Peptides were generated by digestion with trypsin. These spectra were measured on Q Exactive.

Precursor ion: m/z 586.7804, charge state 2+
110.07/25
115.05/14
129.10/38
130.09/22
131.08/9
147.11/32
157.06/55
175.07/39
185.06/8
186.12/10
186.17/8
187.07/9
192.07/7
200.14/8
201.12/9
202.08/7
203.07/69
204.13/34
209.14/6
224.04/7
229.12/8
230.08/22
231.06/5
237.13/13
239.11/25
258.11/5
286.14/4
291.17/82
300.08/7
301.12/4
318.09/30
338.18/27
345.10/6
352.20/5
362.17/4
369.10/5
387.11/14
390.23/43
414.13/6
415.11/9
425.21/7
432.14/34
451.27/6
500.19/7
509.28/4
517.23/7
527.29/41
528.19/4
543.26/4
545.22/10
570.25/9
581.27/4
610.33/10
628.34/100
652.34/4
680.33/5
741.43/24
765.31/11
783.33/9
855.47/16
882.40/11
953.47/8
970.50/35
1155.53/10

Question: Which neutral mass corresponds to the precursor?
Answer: First m/z − 1.00728, then × 2: 1171.546 Da.

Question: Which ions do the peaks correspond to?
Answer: 147.11 = y1 +K, 204.13 = y2 +G, 291.17 = y3 +S, 390.23 = y4 +V, 527.29 = y5 +H, 628.34 = y6 +T, 741.43 = y7 +I, 855.47 = y8 +N, 970.50 = y9 +D, 543.26 = y10++ +D, 203.07 = b2 +SD, 318.09 = b3 +D, 432.14 = b4 +N, 545.22 = b5 +I, 783.33 = b7 +TH, 882.40 = b8 +V, 129.10 = y1-H2O, 130.09 = y1-NH3, 186.12 = y2-H2O, 509.28 = y5-H2O, 610.33 = y6-H2O, 953.47 = y9-NH3, 185.06 = b2-H2O, 300.08 = b3-H2O, 414.13 = b4-H2O, 415.11 = b4-NH3, 528.19 = b5-NH3, 765.31 = b7-H2O, 175.07 = a2, 517.23 = a5, 202.08 = internal DN-CO, 209.14 = internal HV-CO, 230.08 = internal DN, 231.06 = internal DD, 237.13 = internal HV, 239.11 = internal TH, 338.18 = internal THV, 345.10 = internal DDN, 352.20 = internal ITH, 425.21 = internal THVS, 451.27 = internal ITHV, 110.07 = imm(H)

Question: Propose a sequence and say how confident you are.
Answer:
#1 SDDNITHVSGK [near certain, 99%]

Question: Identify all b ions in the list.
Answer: b2, b3, b4, b5, b7 and b8.

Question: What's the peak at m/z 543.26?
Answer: What appears at m/z 543.26 is y10++, namely the last 10 residues (DDNITHVSGK), charge 2+.

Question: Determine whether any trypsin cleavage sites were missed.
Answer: No missed cleavages.

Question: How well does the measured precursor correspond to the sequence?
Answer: That is an error of -0.6 ppm, since the calculated m/z is 586.7807.